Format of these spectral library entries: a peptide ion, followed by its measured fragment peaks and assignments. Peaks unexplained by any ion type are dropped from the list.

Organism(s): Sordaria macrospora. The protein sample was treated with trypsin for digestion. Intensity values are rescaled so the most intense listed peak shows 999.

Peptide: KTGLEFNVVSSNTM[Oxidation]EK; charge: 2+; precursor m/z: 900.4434
* (129.102) 766 <y1-H2O+>
* (130.086) 93 <y1-NH3+>
* (147.112) 238 <y1+>
* (258.144) 171 <y2-H2O+>
* (276.155) 161 <y2+>
* (524.238) 170 <y4+>
* (529.296) 244 <b5+>
* (661.309) 105 <y6-CH4SO+>
* (676.366) 85 <b6+>
* (725.316) 195 <y6+>
* (748.343) 328 <y7-CH4SO+>
* (790.405) 101 <b7+>
* (812.343) 678 <y7+>
* (847.415) 333 <y8-CH4SO+>
* (868.446) 999 <precursor-CH4SO++>
* (889.479) 344 <b8+>
* (911.412) 750 <y8+>
* (946.477) 99 <y9-CH4SO+>
* (988.550) 560 <b9+>
* (1010.478) 200 <y9+>
* (1060.518) 249 <y10-CH4SO+>
* (1075.565) 102 <b10+>
* (1124.525) 424 <y10+>
* (1207.596) 342 <y11-CH4SO+>
* (1271.590) 428 <y11+>
* (1276.649) 93 <b12+>
* (1336.629) 226 <y12-CH4SO+>
* (1400.625) 302 <y12+>
* (1506.737) 209 <b14-H2O+>
* (1570.732) 131 <y14+>
* (1607.780) 111 <y15-CH4SO+>
* (1671.766) 152 <y15+>
Probability: 0.99

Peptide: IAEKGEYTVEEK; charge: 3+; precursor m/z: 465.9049
* (102.054) 66 <imm(E)>
* (129.102) 914 <y1-H2O+>
* (130.087) 121 <y1-NH3+>
* (136.076) 190 <imm(Y)>
* (147.113) 204 <y1+>
* (157.134) 246 <a2+>
* (173.092) 126 <int(AE-CO)>
* (173.129) 47 <int(TV-CO)>
* (185.128) 142 <b2+>
* (201.088) 73 <int(AE)>
* (201.124) 44 <int(TV)>
* (258.145) 268 <y2-H2O+>
* (276.156) 295 <y2+>
* (387.187) 257 <y3-H2O+>
* (405.198) 166 <y3+>
* (504.267) 212 <y4+>
* (533.263) 58 <y9-NH3++>
* (605.315) 272 <y5+>
* (606.295) 72 <y10++>
* (628.331) 71 <b6+>
* (632.805) 63 <y11-H2O++>
* (768.377) 238 <y6+>
* (874.425) 50 <b8-H2O+>
* (897.419) 80 <y7+>
* (954.442) 999 <y8+>
* (1064.530) 153 <y9-H2O+>
* (1082.541) 791 <y9+>
* (1193.568) 222 <y10-H2O+>
* (1282.615) 616 <y11+>
Probability: 0.99

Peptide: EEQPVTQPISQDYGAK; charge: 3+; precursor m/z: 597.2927
* (129.066) 67 <int(GA)>
* (129.102) 63 <y1-H2O+>
* (147.113) 52 <y1+>
* (169.133) 175 <int(PV-CO)>
* (183.149) 279 <int(PI-CO)>
* (197.128) 93 <int(PV)>
* (211.144) 56 <int(PI)>
* (212.102) 69 <int(TQ-H2O)>
* (230.113) 95 <int(TQ)>
* (240.097) 47 <int(EQ-H2O)>
* (241.081) 150 <b2-H2O+>
* (258.109) 76 <int(EQ)>
* (275.171) 71 <y3+>
* (280.165) 177 <int(PVT-H2O)>
* (298.175) 85 <int(PVT)>
* (331.124) 55 <int(SQD)>
* (369.140) 281 <b3-H2O+>
* (387.151) 108 <b3+>
* (426.235) 129 <int(QPVT)>
* (438.234) 224 <y4+>
* (466.192) 58 <b4-H2O+>
* (489.748) 84 <y9++>
* (541.263) 61 <int(PISQD)>
* (553.261) 117 <y5+>
* (555.276) 41 <a5+>
* (565.257) 70 <b5-H2O+>
* (583.272) 90 <b5+>
* (666.308) 68 <b6-H2O+>
* (681.325) 63 <y6+>
* (768.352) 999 <y7+>
* (794.364) 42 <b7-H2O+>
* (812.376) 113 <b7+>
* (881.437) 160 <y8+>
* (978.489) 826 <y9+>
* (1207.591) 46 <y11+>
Probability: 0.98